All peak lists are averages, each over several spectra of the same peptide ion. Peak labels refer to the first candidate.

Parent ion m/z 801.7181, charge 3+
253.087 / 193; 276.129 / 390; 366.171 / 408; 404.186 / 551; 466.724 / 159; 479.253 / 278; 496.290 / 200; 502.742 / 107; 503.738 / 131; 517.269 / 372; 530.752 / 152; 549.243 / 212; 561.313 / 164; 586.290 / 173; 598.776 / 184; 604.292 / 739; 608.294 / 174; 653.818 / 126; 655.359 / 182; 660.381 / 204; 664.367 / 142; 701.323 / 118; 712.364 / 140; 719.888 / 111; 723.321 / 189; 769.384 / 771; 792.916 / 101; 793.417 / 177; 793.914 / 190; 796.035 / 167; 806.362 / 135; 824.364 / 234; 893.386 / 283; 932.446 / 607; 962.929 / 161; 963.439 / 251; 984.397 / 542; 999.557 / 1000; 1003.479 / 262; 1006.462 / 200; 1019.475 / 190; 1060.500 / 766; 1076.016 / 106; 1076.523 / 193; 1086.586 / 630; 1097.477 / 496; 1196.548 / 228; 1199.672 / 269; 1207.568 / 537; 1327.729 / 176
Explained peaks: 496.290 y4; 712.364 y6; 769.384 y7; 932.446 y8; 466.724 y8++; 1003.479 y9; 1060.500 y10; 530.752 y10++; 1207.568 y11; 604.292 y11++; 653.818 y12++; 962.929 y17++; 1019.475 y18++; 1076.016 y19++; 253.087 b2; 366.171 b3; 479.253 b4; 608.294 b5; 723.321 b6; 824.364 b7; 984.397 b8; 1097.477 b9; 549.243 b9++; 1196.548 b10; 598.776 b10++; 806.362 b7-H2O; 796.035 p-NH3+++; 276.129 internal FGA; 963.439 y17++ 13C; 1076.523 y19++ 13C
Rank 1: DHLIEDTC(+57.02)LVFGAYGTDHAIR [almost certain]
Modifications: carbamidomethylation on C8
Formula: C105H159N29O34S
Intensity explained: 64%
Stretches of unproven order: D1-H2, T16-D17, H18-R21

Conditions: Sample organism: Zea mays. These are CID spectra.